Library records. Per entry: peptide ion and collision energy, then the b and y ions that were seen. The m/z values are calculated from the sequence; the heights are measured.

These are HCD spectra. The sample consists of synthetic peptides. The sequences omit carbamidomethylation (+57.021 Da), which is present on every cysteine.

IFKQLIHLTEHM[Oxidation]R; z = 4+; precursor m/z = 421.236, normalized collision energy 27
{175.119, 18} [y1]
{230.110, 8} [y3²⁺]
{261.160, 16} [b2]
{294.185, 4} [b7³⁺]
{294.632, 2} [y4²⁺]
{313.820, 11} [y7³⁺]
{322.154, 9} [y2]
{345.155, 11} [y5²⁺]
{401.697, 26} [y6²⁺]
{440.774, 8} [b7²⁺]
{454.263, 3} [b11³⁺]
{459.213, 11} [y3]
{470.227, 57} [y7²⁺]
{474.594, 84} [y11³⁺]
{503.275, 5} [b12³⁺]
{517.313, 10} [b4]
{523.617, 100} [y12³⁺]
{526.769, 18} [y8²⁺]
{583.311, 27} [y9²⁺]
{588.256, 13} [y4]
{630.397, 18} [b5]
{647.340, 65} [y10²⁺]
{689.304, 43} [y5]
{711.388, 14} [y11²⁺]
{743.481, 3} [b6]
{802.388, 19} [y6]
{939.447, 8} [y7]

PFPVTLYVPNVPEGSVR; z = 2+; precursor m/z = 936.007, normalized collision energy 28
{175.119, 4} [y1]
{245.128, 15} [b2]
{342.181, 5} [b3]
{441.250, 13} [b4]
{542.297, 8} [b5]
{644.336, 11} [y6]
{655.381, 14} [b6]
{813.946, 23} [y15²⁺]
{818.445, 9} [b7]
{857.448, 3} [y8]
{887.480, 6} [y16²⁺]
{917.513, 15} [b8]
{954.500, 100} [y9]
{1053.569, 26} [y10]
{1216.632, 33} [y11]
{1329.716, 14} [y12]
{1430.764, 16} [y13]
{1529.832, 3} [y14]
{1626.885, 11} [y15]

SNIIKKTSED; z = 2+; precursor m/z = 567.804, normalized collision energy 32
{134.045, 4} [y1]
{202.082, 100} [b2]
{263.087, 4} [y2]
{315.166, 38} [b3]
{350.119, 2} [y3]
{410.724, 3} [y7²⁺]
{428.250, 4} [b4]
{451.167, 3} [y4]
{467.266, 15} [y8²⁺]
{501.285, 5} [b9²⁺]
{524.288, 10} [y9²⁺]
{579.262, 27} [y5]
{684.440, 3} [b6]
{707.357, 47} [y6]
{785.488, 4} [b7]
{820.441, 58} [y7]
{872.520, 2} [b8]
{933.525, 16} [y8]

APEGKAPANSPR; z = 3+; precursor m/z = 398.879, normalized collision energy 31
{169.097, 26} [b2]
{175.119, 13} [y1]
{272.172, 26} [y2]
{321.172, 44} [y6²⁺]
{326.177, 16} [b7²⁺]
{359.204, 13} [y3]
{420.738, 14} [y8²⁺]
{449.249, 23} [y9²⁺]
{473.247, 31} [y4]
{513.770, 42} [y10²⁺]
{544.284, 27} [y5]
{562.296, 16} [y11²⁺]
{641.337, 100} [y6]
{712.374, 44} [y7]

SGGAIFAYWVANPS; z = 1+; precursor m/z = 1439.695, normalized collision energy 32
{202.082, 14} [b3]
{203.103, 53} [y2]
{273.119, 100} [b4]
{317.146, 11} [y3]
{386.203, 59} [b5]
{533.272, 43} [b6]
{604.309, 88} [b7]
{767.372, 63} [b8]
{953.452, 41} [b9]
{1052.520, 44} [b10]
{1123.557, 12} [b11]

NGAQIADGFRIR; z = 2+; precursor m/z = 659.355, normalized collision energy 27
{172.072, 5} [b2]
{175.119, 18} [y1]
{243.109, 16} [b3]
{288.203, 3} [y2]
{371.167, 18} [b4]
{474.275, 3} [y8²⁺]
{484.251, 12} [b5]
{538.304, 5} [y9²⁺]
{555.289, 6} [b6]
{573.823, 6} [y10²⁺]
{602.333, 9} [y11²⁺]
{648.394, 100} [y5]
{670.315, 47} [b7]
{763.421, 5} [y6]
{834.458, 7} [y7]
{947.542, 2} [y8]
{1030.506, 2} [b10]
{1143.591, 9} [b11]

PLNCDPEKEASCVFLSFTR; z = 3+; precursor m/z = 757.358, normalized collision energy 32
{175.119, 22} [y1]
{211.144, 33} [b2]
{276.167, 4} [y2]
{325.187, 27} [b3]
{423.235, 12} [y3]
{485.218, 10} [b4]
{510.267, 57} [y4]
{542.242, 8} [b9²⁺]
{600.245, 53} [b5]
{623.351, 49} [y5]
{722.866, 9} [y12²⁺]
{770.420, 100} [y6]
{826.340, 15} [b7]
{835.914, 36} [y14²⁺]
{869.488, 36} [y7]
{893.427, 9} [y15²⁺]
{973.443, 8} [y16²⁺]
{1029.519, 29} [y8]
{1030.464, 39} [y17²⁺]
{1087.006, 15} [y18²⁺]
{1116.551, 33} [y9]
{1154.515, 7} [b10]
{1187.588, 26} [y10]
{1316.630, 22} [y11]

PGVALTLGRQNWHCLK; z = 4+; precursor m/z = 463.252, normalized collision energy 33
{147.113, 81} [y1]
{155.081, 46} [b2]
{254.150, 35} [b3]
{260.197, 15} [y2]
{325.187, 38} [b4]
{372.187, 9} [y5²⁺]
{420.228, 39} [y3]
{438.271, 22} [b5]
{539.319, 13} [b6]
{554.317, 19} [b11²⁺]
{557.286, 25} [y4]
{571.288, 13} [y8²⁺]
{599.799, 75} [y9²⁺]
{656.341, 65} [y10²⁺]
{706.864, 100} [y11²⁺]
{763.406, 36} [y12²⁺]
{798.925, 56} [y13²⁺]

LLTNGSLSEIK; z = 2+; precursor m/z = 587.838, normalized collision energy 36
{147.113, 100} [y1]
{227.175, 72} [b2]
{260.197, 59} [y2]
{389.239, 7} [y3]
{476.271, 41} [y4]
{589.356, 22} [y5]
{676.388, 9} [y6]
{733.409, 44} [y7]
{847.452, 42} [y8]
{948.500, 96} [y9]
{1061.584, 9} [y10]

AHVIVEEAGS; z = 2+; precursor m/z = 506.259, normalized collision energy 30
{106.050, 63} [y1]
{163.071, 100} [y2]
{209.103, 63} [b2]
{234.108, 14} [y3]
{260.666, 1} [b5²⁺]
{308.172, 95} [b3]
{325.187, 9} [b6²⁺]
{363.151, 3} [y4]
{389.708, 21} [b7²⁺]
{421.256, 65} [b4]
{425.227, 7} [b8²⁺]
{453.738, 1} [b9²⁺]
{492.194, 1} [y5]
{520.324, 59} [b5]
{591.262, 1} [y6]
{649.367, 52} [b6]
{778.409, 91} [b7]
{849.446, 30} [b8]
{906.468, 9} [b9]

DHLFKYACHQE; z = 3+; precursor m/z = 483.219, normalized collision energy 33
{148.060, 10} [y1]
{253.093, 100} [b2]
{276.119, 6} [y2]
{321.174, 1} [b5²⁺]
{366.177, 54} [b3]
{402.706, 3} [b6²⁺]
{404.158, 2} [y6²⁺]
{413.178, 15} [y3]
{438.224, 1} [b7²⁺]
{468.206, 8} [y7²⁺]
{513.246, 11} [b4]
{541.740, 5} [y8²⁺]
{586.769, 8} [b9²⁺]
{598.282, 6} [y9²⁺]
{641.341, 3} [b5]
{644.246, 19} [y5]
{807.309, 15} [y6]
{875.441, 1} [b7]
{935.404, 5} [y7]
{1035.472, 1} [b8]
{1082.472, 1} [y8]

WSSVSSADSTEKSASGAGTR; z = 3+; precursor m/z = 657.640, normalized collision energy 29
{175.119, 2} [y1]
{274.119, 19} [b2]
{333.188, 3} [y3]
{404.225, 2} [y4]
{417.725, 3} [y9²⁺]
{460.219, 2} [b4]
{461.247, 6} [y5]
{482.246, 2} [y10²⁺]
{532.770, 2} [y11²⁺]
{547.251, 2} [b5]
{548.279, 14} [y6]
{576.286, 15} [y12²⁺]
{619.316, 9} [y7]
{633.800, 11} [y13²⁺]
{669.318, 20} [y14²⁺]
{706.348, 20} [y8]
{712.834, 35} [y15²⁺]
{756.350, 100} [y16²⁺]
{805.884, 32} [y17²⁺]
{834.443, 9} [y9]
{849.400, 91} [y18²⁺]
{892.917, 68} [y19²⁺]
{963.485, 4} [y10]
{1064.533, 3} [y11]
{1151.565, 4} [y12]
{1266.592, 4} [y13]
{1337.629, 1} [y14]
{1424.661, 1} [y15]
{1511.693, 1} [y16]